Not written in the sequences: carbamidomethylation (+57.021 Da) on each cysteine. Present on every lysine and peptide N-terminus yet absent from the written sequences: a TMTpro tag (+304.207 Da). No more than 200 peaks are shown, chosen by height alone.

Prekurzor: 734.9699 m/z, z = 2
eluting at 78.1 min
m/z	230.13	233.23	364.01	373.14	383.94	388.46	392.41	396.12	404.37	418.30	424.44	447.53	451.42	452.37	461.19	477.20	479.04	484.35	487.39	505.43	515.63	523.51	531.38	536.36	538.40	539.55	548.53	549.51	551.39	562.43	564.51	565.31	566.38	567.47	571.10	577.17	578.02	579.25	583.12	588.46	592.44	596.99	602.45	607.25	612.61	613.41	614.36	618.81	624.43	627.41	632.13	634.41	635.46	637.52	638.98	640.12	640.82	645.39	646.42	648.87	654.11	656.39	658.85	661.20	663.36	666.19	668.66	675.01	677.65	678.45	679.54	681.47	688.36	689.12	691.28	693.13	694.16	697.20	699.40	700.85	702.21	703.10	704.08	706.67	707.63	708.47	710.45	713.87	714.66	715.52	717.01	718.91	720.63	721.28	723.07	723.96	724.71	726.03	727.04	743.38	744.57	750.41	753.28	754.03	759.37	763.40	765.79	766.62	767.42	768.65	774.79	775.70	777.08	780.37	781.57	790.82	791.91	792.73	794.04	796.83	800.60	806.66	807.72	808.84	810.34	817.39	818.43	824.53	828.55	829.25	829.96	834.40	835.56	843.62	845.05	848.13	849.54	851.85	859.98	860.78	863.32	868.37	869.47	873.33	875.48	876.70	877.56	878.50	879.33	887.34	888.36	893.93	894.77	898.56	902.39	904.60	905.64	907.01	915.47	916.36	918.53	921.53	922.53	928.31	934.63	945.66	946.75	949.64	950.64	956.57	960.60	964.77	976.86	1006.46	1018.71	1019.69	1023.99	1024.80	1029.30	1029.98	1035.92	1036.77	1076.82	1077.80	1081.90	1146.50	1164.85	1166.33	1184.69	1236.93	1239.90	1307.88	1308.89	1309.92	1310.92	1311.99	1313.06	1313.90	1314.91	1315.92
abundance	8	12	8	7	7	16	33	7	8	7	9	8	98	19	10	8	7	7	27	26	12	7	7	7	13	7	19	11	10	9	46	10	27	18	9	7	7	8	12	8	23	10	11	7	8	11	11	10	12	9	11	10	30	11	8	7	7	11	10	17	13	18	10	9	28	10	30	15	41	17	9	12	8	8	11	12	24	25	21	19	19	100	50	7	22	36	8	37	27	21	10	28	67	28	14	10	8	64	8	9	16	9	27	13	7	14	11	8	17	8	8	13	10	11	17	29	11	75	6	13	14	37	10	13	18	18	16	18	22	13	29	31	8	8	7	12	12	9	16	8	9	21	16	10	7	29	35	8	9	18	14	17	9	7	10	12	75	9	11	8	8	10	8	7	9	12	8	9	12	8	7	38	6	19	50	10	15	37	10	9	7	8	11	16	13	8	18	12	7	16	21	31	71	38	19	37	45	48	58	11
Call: SLSAELLK - 0.99
Mods: only the fixed ones
Formula: C54[13C]14H119N11[15N]4O19
Precursor error: +6.4 ppm
Bond coverage: 7 of 7
Protein: Spindle assembly abnormal protein 6 homolog (SASS6, Q6UVJ0)
Neutral mass: 1467.925 Da
Stretches of unproven order: none
Ions assigned: 451.42 [y1], 905.64 [b6], 726.03 [prec-H2O++], 1018.71 [b7], 564.51 [y2 or a3], 677.65 [y3], 964.77 [y6], 806.66 [y4], 877.56 [y5], 392.41 [b1], 487.39 [b2-H2O], 505.43 [b2], 592.44 [b3], 452.37 [y1 iso1], 1077.80 [y7], 1019.69 [b7 iso1], 807.72 [y4 iso1], 878.50 [y5 iso1]

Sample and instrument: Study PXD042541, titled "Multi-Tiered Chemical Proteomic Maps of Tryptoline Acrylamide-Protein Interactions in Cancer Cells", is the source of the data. This one is from Homo sapiens. The digestion used trypsin. Fragmentation = CID. Fragment m/z values are accurate only to about 0.5.